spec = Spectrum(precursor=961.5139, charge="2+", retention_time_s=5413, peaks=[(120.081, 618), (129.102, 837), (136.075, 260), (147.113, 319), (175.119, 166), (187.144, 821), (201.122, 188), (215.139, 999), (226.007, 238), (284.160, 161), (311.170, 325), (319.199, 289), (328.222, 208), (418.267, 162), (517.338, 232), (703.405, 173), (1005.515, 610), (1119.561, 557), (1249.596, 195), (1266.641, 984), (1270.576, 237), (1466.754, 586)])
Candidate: TLLQSIFNNTSGEVVATK
ID confidence: 0.99
Other candidates: none
Chemical formula: C84H140N22O29; Mass error: -1.3 ppm; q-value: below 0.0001; Protein: Calcium-transporting ATPase (LOC101246688, A0A3Q7EZ78); Location: 500-517; Organism: Solanum lycopersicum; Precursor neutral mass: 1921.013 Da
Peak labels: b2 215.139 | y12 1266.641 | y1-H2O 129.102 | a2 187.144 | imm(F) 120.081 | y10 1005.515 | y14 1466.754 | y11 1119.561 | y1 147.113 | y3 319.199 | y5 517.338 | b3 328.222 | y12-NH3 1249.596 | SI internal 201.122 | y7 703.405 | y4 418.267

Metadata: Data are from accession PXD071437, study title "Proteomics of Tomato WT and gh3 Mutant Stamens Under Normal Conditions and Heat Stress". In terms of species, the sample is from Solanum lycopersicum. Sample conditions: strain: Micro-Tom; material: stamens from 10 mm floral buds. Cleaved with trypsin. The data come from Q Exactive.